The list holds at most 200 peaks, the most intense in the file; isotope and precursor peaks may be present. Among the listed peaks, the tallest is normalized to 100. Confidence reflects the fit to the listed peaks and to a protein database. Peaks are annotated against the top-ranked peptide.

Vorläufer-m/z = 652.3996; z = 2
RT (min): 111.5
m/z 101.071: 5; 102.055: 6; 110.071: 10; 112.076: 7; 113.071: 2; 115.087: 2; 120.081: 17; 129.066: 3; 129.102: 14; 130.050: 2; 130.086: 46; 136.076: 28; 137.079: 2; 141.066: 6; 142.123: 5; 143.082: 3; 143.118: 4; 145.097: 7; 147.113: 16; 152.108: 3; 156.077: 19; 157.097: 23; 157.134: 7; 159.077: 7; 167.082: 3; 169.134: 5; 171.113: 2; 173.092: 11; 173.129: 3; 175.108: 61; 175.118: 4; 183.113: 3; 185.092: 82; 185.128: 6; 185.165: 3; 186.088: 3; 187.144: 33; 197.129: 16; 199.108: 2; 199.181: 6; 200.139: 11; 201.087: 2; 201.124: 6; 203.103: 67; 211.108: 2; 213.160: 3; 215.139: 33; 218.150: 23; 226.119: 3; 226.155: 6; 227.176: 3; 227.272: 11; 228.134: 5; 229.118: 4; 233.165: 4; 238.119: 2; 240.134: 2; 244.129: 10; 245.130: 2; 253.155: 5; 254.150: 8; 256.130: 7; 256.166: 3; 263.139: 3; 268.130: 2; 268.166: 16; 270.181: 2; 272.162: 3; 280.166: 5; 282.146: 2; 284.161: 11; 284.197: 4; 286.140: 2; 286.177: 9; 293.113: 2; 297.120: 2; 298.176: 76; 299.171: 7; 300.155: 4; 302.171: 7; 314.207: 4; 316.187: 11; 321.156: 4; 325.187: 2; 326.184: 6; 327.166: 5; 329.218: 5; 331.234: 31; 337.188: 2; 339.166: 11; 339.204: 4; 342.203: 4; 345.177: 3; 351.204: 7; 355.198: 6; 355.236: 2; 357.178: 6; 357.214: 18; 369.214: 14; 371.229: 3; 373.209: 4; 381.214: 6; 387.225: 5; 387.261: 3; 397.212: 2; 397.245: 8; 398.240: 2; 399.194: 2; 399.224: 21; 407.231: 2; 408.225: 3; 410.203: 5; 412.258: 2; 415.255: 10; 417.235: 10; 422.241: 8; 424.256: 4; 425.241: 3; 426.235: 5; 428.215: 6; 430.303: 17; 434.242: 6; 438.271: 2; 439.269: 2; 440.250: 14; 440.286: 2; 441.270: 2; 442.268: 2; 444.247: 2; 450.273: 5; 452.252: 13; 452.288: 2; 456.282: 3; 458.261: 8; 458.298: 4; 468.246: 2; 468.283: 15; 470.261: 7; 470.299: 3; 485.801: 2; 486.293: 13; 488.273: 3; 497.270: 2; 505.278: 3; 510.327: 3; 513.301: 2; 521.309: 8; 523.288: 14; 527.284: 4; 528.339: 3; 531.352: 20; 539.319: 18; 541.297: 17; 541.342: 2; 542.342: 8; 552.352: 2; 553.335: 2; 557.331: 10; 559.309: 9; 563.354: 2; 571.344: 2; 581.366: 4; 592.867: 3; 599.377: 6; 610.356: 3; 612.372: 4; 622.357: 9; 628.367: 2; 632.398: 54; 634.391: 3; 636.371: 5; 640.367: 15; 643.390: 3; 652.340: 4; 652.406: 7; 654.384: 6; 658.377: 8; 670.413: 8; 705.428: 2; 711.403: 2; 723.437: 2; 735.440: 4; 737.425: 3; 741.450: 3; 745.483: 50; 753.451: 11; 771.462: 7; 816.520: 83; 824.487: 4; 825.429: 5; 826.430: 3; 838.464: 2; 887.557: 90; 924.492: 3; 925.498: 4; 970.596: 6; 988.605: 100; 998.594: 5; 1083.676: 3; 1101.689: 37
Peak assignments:
internal AA-CO 115.087
y1-H2O 129.102
y1-NH3 130.086
internal AA 143.082
internal TA-CO 145.097
y1 147.113
internal AI-CO 157.134
internal TA 173.092
a2 175.108
b2-H2O 185.092
internal AI 185.128
internal VL-CO 185.165
internal TL-CO 187.144
internal TL-H2O 197.129
y2-H2O 200.139
y2-NH3 201.124
b2 203.103
internal VL 213.160
internal TL 215.139
y2 218.150
internal TAA-H2O 226.119
internal TAA 244.129
internal TAA isotope 245.130
internal AAI 256.166
internal LTA-H2O 268.166
internal TTV-H2O 284.161
internal VLA 284.197
internal LTA 286.177
b3-H2O 298.176
internal TTV 302.171
y3-NH3 314.207
b3 316.187
y3 331.234
internal LTAA 357.214
internal TLTA 387.225
b4-H2O 399.224
internal ITTV 415.255
b4 417.235
y4 430.303
b5-H2O 470.261
y10-H2O++ 485.801
y10-NH3++ 486.293
b5 488.273
y5 531.352
b6-H2O 541.297
y11-H2O++ 542.342
b6 559.309
y12-H2O++ 592.867
y6 632.398
p-H2O++ 643.390
b7-H2O 654.384
y7 745.483
y8 816.520
y9 887.557
y10-H2O 970.596
y10 988.605
y11-H2O 1083.676
y11 1101.689
Interpretation: TTLTAAITTVLAK - confident, 99%
Mods: none; Chemical formula: C58H106N14O19; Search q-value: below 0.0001; Observed mass: 1302.785 Da; Order taken from the database: none

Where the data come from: The peptides come from proteins digested with trypsin. Fragmentation = HCD.